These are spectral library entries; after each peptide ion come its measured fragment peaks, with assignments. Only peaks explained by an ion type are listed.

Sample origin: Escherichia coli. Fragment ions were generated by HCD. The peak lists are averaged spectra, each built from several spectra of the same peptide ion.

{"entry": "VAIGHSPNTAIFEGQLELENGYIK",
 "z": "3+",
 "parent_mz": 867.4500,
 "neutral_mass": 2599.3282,
 "moz": [186.087, 233.165, 249.123, 260.197, 261.159, 277.118, 297.119, 299.171, 315.129, 334.139, 462.198, 474.749, 480.281, 565.308, 594.324, 723.367, 836.451, 930.480, 947.481, 948.489, 965.494, 1061.573, 1078.577, 1208.642, 1246.628, 1263.658, 1392.698, 1394.704, 1539.767],
 "intensity": [25, 15, 25, 19, 15, 59, 18, 18, 20, 17, 17, 13, 21, 33, 41, 42, 52, 24, 13, 96, 82, 100, 52, 23, 16, 49, 18, 14, 21],
 "label": ["int. GQ", "int. IF-CO", "int. FE-CO", "y2", "int. IF", "int. FE", "int. EGQ-H2O", "int. GQL", "int. EGQ", "int. FEG", "int. FEGQ", "b10^2", "y4", "b6", "y5", "y6", "y7", "b10-H2O", "y8-H2O", "b10", "y8", "b11", "y9", "b12", "y11-NH3", "y11", "y12", "b14", "y13"]}
Confidence: confident, 99%